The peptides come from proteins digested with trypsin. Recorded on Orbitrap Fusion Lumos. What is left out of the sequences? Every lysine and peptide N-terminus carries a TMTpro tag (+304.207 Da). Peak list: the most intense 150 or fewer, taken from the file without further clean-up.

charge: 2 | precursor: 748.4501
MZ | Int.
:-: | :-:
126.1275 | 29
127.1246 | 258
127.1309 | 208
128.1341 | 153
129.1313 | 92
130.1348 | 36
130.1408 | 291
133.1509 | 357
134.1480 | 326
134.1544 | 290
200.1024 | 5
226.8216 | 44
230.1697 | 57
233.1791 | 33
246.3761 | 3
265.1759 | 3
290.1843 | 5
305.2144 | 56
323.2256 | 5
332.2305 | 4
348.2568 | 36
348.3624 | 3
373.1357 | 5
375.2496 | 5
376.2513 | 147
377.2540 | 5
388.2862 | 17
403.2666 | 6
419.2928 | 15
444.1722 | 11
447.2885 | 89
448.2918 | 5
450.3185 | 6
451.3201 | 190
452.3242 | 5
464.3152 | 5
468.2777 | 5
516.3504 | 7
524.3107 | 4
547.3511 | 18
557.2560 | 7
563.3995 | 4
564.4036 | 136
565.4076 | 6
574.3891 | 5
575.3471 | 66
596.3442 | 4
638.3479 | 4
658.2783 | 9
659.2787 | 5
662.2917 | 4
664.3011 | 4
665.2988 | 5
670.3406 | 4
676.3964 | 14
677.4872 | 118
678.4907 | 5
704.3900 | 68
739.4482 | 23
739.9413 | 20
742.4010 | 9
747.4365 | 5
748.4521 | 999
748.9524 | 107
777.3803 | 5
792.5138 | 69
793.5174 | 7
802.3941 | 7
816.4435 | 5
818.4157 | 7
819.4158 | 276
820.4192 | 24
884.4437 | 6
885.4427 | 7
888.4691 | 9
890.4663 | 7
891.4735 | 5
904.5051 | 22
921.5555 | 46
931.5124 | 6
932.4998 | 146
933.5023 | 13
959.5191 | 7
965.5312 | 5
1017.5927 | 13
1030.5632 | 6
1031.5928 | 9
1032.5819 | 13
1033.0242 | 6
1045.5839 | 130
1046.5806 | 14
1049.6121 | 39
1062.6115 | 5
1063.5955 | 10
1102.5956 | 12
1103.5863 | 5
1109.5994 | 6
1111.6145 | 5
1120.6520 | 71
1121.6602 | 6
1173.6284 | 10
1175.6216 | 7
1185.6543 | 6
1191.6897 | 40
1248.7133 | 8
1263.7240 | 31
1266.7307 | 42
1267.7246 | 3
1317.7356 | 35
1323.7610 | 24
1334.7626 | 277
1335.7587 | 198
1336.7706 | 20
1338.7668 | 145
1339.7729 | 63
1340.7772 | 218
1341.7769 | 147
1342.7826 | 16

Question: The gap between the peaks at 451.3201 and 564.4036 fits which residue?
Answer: That is a gap of 113.0835, so it matches leucine or isoleucine (L/I) (residue mass 113.0841).

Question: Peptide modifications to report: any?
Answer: No, none.

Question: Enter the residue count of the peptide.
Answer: Peptide length = 8 residues.

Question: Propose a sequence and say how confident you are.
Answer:
* AAQEDILK (prob. 99%)

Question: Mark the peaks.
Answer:
126.1275,reporter
127.1246,reporter
127.1309,reporter
128.1341,reporter
129.1313,reporter
130.1348,reporter
130.1408,reporter
133.1509,reporter
134.1480,reporter
134.1544,reporter
200.1024,internal AQ
305.2144,tag ion
348.2568,a1
373.1357,internal QED
376.2513,b1
377.2540,b1 isotope
419.2928,a2
444.1722,internal AQED
447.2885,b2
448.2918,b2 isotope
451.3201,y1
452.3242,y1 isotope
547.3511,a3
564.4036,y2
565.4076,y2 isotope
575.3471,b3
676.3964,a4
677.4872,y3
678.4907,y3 isotope
704.3900,b4
739.4482,p-H2O++
748.4521,p++
748.9524,p++ isotope
792.5138,y4
793.5174,y4 isotope
802.3941,b5-NH3
819.4158,b5
820.4192,b5 isotope
904.5051,a6
921.5555,y5
932.4998,b6
933.5023,b6 isotope
1017.5927,a7
1032.5819,y6-NH3
1045.5839,b7
1046.5806,b7 isotope
1049.6121,y6
1120.6520,y7
1121.6602,y7 isotope

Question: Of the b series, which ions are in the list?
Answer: b1, b2, b3, b4, b5, b6 and b7.

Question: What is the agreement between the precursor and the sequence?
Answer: Calculated m/z 748.4524 implies an error of -3.1 ppm.

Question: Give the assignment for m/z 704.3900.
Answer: The peak at m/z 704.3900 comes from b4, that is, the first 4 residues (AAQE), charge 1+.